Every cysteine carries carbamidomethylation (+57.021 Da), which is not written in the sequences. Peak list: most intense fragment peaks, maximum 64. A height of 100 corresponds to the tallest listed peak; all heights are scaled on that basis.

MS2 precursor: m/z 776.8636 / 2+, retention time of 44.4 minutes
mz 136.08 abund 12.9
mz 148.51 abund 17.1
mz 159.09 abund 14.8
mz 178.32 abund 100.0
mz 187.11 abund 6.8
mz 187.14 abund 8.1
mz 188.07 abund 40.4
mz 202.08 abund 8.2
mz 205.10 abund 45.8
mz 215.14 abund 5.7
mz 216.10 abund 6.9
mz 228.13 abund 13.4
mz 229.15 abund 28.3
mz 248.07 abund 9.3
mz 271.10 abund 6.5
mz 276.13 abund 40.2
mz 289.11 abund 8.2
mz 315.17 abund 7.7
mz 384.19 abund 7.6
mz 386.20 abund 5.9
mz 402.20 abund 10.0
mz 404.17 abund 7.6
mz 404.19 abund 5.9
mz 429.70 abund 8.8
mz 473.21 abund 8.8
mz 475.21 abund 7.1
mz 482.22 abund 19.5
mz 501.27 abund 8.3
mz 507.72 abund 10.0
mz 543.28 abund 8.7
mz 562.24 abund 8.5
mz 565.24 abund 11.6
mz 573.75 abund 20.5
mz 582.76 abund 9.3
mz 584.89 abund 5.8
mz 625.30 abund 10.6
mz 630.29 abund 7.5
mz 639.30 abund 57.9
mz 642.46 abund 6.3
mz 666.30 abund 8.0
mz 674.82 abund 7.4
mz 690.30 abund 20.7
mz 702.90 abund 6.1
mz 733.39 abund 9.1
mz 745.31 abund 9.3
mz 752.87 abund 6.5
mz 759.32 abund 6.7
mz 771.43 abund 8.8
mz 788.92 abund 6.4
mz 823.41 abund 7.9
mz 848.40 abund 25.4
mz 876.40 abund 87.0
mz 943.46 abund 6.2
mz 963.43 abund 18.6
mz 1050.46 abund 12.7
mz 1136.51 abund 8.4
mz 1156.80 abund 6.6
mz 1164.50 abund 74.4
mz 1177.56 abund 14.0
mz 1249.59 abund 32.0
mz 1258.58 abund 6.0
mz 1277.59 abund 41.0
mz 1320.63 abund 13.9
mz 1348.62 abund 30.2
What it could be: {"SCRASQSVSSNLAW": 0.99}
PTMs: only the fixed ones; Elemental formula: C63H101N21O23S; Calculated monoisotopic mass: 1551.7100 Da; Matched intensity: 65%; Cleavages seen: 11 of 13; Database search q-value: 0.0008; Observed mass: 1551.713 Da
Annotated peaks:
876.40 b8
1164.50 b11
639.30 b12++
205.10 y1
1277.59 b12
276.13 y2
1249.59 a12
1348.62 b13
848.40 a8
690.30 b6
573.75 b11-H2O++
482.22 b9++
963.43 b9
159.09 imm W
1320.63 a13
228.13 internal NL
1050.46 b10
402.20 internal SQSV
248.07 b2
582.76 b11++
429.70 b8-H2O++
473.21 b9-H2O++
562.24 b5
1136.51 a11
202.08 internal SN
289.11 internal SSN
666.30 b13-NH3++
315.17 internal QSV
404.17 b3
630.29 b12-H2O++
674.82 b13++
475.21 b4
216.10 internal SQ
187.11 internal SV
759.32 b7-H2O
271.10 internal SSN-H2O

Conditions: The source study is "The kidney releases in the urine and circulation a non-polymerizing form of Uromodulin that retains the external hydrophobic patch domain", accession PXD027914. The sample was sourced from Homo sapiens. Recorded for this sample: method: Orbitrap Fusion Lumos, chymotrypsin digest, EThcD. The peptides result from digestion with chymotrypsin. Method used for fragmentation: HCD.